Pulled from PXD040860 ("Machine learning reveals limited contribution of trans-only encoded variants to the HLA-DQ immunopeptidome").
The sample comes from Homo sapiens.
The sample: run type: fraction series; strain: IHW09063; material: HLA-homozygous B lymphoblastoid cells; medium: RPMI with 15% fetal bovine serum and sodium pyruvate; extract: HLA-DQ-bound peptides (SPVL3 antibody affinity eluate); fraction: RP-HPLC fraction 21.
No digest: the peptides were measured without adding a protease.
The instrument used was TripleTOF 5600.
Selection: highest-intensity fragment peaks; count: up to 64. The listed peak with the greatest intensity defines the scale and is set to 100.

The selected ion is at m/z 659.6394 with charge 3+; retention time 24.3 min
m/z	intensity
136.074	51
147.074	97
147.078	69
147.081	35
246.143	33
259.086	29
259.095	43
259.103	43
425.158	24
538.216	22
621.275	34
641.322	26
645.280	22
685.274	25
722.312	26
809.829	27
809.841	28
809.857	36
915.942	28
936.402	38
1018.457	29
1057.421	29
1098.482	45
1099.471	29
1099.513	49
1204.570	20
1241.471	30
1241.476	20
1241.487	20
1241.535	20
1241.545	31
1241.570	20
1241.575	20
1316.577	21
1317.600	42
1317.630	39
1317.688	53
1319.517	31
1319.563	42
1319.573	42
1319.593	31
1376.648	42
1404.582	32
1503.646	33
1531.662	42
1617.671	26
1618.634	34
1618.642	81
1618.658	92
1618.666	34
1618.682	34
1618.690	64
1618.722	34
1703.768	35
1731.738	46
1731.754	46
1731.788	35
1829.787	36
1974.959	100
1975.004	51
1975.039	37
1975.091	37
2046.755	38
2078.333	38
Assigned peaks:
147.078  y1 +Q
246.143  y2 +V
1241.487  b11
621.275  b11(2+)
1404.582  b12 +Y
1503.646  b13 +V
1618.666  b14 +D
809.841  b14(2+)
1731.754  b15 +I
915.942  b16(2+) +V
936.402  y16-18(2+)
1703.768  a15
136.074  Imm-Y
Suggested sequence: SPDGYYARSEDYVDIVQ, probability 90%
Modifications: none
Explained intensity: 20%
Protein's organism: Homo sapiens
Precursor neutral mass: 1975.896 Da
Residues the ladder does not order: S1-D11